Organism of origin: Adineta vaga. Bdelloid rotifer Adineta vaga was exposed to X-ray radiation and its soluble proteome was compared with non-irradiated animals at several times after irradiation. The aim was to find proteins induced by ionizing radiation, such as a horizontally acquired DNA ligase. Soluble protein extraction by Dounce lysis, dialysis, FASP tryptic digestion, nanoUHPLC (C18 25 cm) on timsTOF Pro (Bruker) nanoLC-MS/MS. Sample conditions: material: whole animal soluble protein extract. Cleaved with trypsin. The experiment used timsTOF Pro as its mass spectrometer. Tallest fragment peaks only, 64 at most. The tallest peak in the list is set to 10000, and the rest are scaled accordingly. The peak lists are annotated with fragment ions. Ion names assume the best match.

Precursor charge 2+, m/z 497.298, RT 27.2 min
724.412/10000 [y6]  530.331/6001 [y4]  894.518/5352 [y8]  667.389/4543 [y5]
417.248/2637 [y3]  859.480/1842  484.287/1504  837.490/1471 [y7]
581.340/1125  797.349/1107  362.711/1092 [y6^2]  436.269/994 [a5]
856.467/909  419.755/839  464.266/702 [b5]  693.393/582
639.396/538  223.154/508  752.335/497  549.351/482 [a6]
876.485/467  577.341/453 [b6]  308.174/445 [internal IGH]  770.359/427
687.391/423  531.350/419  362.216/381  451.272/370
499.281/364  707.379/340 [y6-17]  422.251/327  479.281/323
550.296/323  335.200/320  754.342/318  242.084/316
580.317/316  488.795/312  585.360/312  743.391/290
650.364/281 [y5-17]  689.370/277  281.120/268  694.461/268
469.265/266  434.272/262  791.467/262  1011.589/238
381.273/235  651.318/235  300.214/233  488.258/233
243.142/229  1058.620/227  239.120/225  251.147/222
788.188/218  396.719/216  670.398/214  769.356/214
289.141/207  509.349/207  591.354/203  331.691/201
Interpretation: VGIGHIIER
Confidence: 0.99
Next best: none
Mods: none
Monoisotopic mass: 992.5767 Da
Share of listed intensity explained: 63%
Bonds covered: 6 of 8
Measured neutral mass: 992.581 Da
Order not fixed by the main ion series: I7-R9